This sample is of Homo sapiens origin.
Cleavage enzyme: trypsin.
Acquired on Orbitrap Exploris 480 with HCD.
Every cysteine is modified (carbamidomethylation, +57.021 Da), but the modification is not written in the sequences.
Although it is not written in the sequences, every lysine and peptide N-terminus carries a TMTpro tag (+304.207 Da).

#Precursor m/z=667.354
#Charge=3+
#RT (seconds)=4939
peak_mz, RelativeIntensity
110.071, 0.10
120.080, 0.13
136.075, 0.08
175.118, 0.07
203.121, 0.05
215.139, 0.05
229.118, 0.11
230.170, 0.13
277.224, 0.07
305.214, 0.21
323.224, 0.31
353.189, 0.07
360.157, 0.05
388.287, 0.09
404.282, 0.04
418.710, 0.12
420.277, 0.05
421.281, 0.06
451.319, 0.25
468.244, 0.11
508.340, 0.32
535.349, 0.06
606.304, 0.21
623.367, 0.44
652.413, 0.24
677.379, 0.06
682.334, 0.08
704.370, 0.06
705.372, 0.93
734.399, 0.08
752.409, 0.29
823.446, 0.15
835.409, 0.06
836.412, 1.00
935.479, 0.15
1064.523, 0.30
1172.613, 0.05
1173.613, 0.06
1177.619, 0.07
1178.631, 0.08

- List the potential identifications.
  GDEVMVELAEN(+0.98)GK
Conf.: almost certain

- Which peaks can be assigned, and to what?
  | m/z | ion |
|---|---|
| 836.412 | b5 |
| 705.372 | b4 |
| 623.367 | y3 |
| 508.340 | y2 |
| 1064.523 | b7 |
| 752.409 | y4 |
| 451.319 | y1 |
| 305.214 | tag ion |
| 606.304 | b3 |
| 935.479 | b6 |
| 823.446 | y5 |
| 229.118 | int. EV |
| 734.399 | y4-H2O |
| 677.379 | a4 |
| 360.157 | int. EVM |

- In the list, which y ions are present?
  y1, y2, y3, y4 and y5.

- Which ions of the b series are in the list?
  b3, b4, b5, b6 and b7.

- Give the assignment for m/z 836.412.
  m/z 836.412 = b5; the first 5 residues (GDEVM), charge 1+.

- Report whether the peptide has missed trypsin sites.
  The peptide contains none.